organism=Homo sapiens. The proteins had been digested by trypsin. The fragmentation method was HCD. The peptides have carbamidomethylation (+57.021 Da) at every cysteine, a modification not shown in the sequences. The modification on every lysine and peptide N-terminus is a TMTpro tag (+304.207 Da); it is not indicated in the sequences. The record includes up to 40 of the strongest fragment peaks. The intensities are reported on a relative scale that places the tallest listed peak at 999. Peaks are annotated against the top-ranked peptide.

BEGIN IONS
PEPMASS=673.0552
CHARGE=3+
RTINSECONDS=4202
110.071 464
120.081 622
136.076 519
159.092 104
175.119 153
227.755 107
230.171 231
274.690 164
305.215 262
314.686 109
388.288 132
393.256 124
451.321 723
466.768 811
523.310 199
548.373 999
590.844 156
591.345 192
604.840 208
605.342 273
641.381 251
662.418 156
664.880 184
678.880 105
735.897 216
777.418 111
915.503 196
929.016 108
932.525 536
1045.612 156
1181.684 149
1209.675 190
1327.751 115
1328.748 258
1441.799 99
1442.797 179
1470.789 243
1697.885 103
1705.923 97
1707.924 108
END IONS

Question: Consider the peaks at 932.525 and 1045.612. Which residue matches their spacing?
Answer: The two peaks differ by 113.087; this matches leucine or isoleucine (L/I), residue mass 113.084.

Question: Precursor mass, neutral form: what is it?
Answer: 2016.144 Da, obtained as 3 × (m/z − 1.00728).

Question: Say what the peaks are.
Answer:
- y1 +K, 451.321
- y2 +P, 548.373
- y2^2, 274.690
- y3 +N, 662.418
- b5, 932.525
- b5^2, 466.768
- b6 +I, 1045.612
- b6^2, 523.310
- b7^2 +Y, 604.840
- b5-17, 915.503
- imm(F), 120.081
- imm(Y), 136.076
- imm(W), 159.092
- whole tag, 305.215
- b7^2 M+1, 605.342

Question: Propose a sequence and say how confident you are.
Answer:
  RLWGDIYFNPK (prob. 0.99)